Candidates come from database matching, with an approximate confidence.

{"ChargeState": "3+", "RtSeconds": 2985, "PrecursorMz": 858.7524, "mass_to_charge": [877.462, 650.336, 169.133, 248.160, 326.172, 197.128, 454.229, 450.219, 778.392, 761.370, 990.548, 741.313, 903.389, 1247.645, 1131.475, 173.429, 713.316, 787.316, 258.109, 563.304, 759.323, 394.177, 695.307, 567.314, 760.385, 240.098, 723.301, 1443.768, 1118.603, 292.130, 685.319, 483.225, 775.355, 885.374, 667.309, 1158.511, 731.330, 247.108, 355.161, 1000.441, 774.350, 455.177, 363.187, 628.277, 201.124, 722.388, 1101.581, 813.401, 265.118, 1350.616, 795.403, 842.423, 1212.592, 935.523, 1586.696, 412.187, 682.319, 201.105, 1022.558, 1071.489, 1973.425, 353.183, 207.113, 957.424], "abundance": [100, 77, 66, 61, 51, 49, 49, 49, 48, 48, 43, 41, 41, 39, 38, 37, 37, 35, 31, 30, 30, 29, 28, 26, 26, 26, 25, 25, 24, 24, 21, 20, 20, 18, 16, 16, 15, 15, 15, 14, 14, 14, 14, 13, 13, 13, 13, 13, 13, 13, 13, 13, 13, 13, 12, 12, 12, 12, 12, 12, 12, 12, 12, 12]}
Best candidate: YTFAYQEPMPVEQLVQSLSDTK
Estimated confidence: very strong, 99%
Modified residues: none | Bond coverage: 17 of 21 | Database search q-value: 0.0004 | Observed mass: 2573.235 Da
Matched peaks: internal-PV-CO = 169.133 | internal-PV = 197.128 | internal-SL = 201.124 | internal-QE-H2O = 240.098 | b2-H2O = 247.108 | y2 = 248.160 | internal-QE = 258.109 | b2 = 265.118 | internal-YQ = 292.130 | internal-PVE = 326.172 | internal-QEP = 355.161 | y3 = 363.187 | b3-H2O = 394.177 | b3 = 412.187 | y4 = 450.219 | internal-PVEQ = 454.229 | b4 = 483.225 | y5 = 563.304 | internal-PVEQL = 567.314 | b5-H2O = 628.277 | y6 = 650.336 | internal-PMPVEQ = 682.319 | y13 2+ = 722.388 | y7-H2O = 760.385 | y7-NH3 = 761.370 | b6 = 774.350 | y7 = 778.392 | y8 = 877.462 | b7-H2O = 885.374 | b7 = 903.389 | y9 = 990.548 | b8 = 1000.441 | y10-NH3 = 1101.581 | y10 = 1118.603 | b9 = 1131.475 | y11 = 1247.645 | y13 = 1443.768

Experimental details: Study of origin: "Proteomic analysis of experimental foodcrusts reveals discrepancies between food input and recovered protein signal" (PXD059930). Enzyme used for proteolysis: trypsin. Instrument = Orbitrap Fusion; fragmentation = HCD.